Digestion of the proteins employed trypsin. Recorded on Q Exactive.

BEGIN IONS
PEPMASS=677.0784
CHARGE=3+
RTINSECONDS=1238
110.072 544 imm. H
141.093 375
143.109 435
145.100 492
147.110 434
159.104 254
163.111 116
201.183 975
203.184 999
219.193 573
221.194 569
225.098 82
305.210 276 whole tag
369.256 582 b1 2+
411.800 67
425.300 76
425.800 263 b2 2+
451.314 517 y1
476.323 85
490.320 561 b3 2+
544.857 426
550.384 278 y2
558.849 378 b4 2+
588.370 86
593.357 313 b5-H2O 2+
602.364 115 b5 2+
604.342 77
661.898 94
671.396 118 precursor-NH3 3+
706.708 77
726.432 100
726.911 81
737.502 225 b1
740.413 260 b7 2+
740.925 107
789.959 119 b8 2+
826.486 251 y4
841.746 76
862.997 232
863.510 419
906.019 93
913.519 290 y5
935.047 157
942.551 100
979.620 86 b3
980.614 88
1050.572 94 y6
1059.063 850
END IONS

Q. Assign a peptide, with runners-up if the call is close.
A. [iTRAQ8plex]-K[iTRAQ8plex]IEHSFEVK[iTRAQ8plex]
Match confidence: 99%
Could also be: none